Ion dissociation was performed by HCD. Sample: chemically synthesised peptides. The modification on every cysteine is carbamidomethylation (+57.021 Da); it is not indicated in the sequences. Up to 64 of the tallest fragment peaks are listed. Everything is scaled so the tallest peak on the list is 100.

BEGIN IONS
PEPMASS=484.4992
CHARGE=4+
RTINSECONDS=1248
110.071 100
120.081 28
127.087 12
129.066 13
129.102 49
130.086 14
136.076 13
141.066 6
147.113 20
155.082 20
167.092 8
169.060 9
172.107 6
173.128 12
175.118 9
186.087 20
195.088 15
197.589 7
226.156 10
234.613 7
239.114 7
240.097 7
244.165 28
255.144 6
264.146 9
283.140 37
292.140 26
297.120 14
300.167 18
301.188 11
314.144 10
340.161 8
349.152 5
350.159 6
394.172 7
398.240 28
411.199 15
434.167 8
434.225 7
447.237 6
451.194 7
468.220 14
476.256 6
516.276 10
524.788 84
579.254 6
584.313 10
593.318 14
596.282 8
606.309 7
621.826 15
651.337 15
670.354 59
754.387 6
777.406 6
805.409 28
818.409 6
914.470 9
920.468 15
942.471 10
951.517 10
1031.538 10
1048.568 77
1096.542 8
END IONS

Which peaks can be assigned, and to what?
imm H (110.071); a2+ (127.087); y1-H2O+ (129.102); y1-NH3+ (130.086); y1+ (147.113); b2+ (155.082); internal GH-CO (167.092); internal GQ (186.087); internal GH (195.088); y2-H2O+ (226.156); y2+ (244.165); a3+ (255.144); b3+ (283.140); internal PGH (292.140); y3+ (301.188); internal GQQ (314.144); internal GQPG (340.161); b4-NH3+ (394.172); y4+ (398.240); b4+ (411.199); y13+++ (447.237); b5-NH3+ (451.194); b5+ (468.220); y10-NH3++ (516.276); y10++ (524.788); b6-NH3+ (579.254); y11++ (593.318); b6+ (596.282); y12++ (621.826); internal PGPRGW (651.337); y13++ (670.354); y15-NH3++ (754.387); y16-NH3++ (818.409); y9+ (951.517); y10-NH3+ (1031.538); y10+ (1048.568)

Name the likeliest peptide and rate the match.
PGQQGQPGHPGPRGWPGPK
Match confidence: near certain
Other possibilities: -

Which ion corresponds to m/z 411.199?
What appears at m/z 411.199 is b4+, namely the first 4 residues (PGQQ), charge 1+.

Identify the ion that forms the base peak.
m/z 110.071 corresponds to imm H, i.e. the immonium ion of histidine.

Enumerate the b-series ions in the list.
b2, b3, b4, b5 and b6.

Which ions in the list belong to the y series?
y1, y2, y3, y4, y9, y10, y11, y12 and y13.